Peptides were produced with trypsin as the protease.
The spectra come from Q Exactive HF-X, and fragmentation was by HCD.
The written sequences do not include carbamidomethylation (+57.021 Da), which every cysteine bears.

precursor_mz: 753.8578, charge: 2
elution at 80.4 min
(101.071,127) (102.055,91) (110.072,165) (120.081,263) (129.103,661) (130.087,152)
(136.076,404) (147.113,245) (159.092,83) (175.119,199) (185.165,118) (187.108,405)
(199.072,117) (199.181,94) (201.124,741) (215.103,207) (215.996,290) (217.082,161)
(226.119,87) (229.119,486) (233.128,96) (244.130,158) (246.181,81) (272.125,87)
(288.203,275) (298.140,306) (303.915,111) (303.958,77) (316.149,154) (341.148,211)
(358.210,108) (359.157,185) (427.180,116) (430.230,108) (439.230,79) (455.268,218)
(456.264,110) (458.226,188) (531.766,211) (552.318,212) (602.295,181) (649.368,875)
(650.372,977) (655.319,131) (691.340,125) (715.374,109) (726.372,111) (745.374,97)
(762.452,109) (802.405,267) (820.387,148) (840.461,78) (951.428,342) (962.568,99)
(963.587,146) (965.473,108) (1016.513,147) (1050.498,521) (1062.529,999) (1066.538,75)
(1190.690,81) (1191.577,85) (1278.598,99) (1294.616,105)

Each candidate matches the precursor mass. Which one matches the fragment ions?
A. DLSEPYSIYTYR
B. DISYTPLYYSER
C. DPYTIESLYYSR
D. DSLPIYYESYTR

(A)

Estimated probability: 99%
Fragment annotation: 175.12 [y(1)], 439.23 [y(3)], 602.30 [y(4)], 715.37 [y(5)], 802.41 [y(6)], 965.47 [y(7)], 1062.53 [y(8)], 531.77 [y(8)++], 1191.58 [y(9)], 1278.60 [y(10)], 229.12 [b(2)], 316.15 [b(3)], 298.14 [b(3)-H2O], 427.18 [b(4)-H2O], 201.12 [a(2)], 102.06 [immonium E], 136.08 [immonium Y]
Probably mixed in: ASGTGGLSLLPPPPGGK [z=2] - 147.11 [y(1)], 358.21 [y(4)], 552.32 [y(6)], 649.37 [y(7)], 762.45 [y(8)], 962.57 [y(10)]